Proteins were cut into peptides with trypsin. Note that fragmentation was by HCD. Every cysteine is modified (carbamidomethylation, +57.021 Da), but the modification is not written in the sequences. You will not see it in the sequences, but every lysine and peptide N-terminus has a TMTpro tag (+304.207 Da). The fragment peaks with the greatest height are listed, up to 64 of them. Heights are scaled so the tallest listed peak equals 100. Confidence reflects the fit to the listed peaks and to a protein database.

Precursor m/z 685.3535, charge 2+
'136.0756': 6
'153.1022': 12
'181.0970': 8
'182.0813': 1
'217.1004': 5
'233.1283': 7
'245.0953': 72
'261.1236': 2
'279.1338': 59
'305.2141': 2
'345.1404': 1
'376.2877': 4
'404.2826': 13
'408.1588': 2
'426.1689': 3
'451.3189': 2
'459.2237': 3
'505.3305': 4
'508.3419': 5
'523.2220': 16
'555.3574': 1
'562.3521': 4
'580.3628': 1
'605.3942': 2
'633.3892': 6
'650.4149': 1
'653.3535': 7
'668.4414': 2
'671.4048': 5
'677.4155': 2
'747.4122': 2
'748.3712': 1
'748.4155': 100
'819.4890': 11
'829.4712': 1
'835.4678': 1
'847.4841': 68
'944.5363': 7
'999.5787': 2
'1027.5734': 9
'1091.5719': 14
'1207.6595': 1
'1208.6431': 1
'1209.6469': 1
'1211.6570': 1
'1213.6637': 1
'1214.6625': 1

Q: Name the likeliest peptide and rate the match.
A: {"VTGADVPM[Oxidation]PY": "99%"}

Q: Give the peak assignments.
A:
182.08,y1
279.13,y2
426.17,y3
523.22,y4
404.28,b1
505.33,b2
562.35,b3
633.39,b4
748.42,b5
847.48,b6
944.54,b7
1091.57,b8
261.12,y2-18
408.16,y3-18
459.22,y4-64
829.47,b6-18
1027.57,b8-64
376.29,a1
605.39,a4
819.49,a6
653.35,precursor-64(2+)
217.10,internal PM[Oxidation]-28
245.10,internal PM[Oxidation]
345.14,internal TGAD
136.08,Imm-Y
305.21,cleaved tag

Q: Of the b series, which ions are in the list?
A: b1, b2, b3, b4, b5, b6, b7 and b8.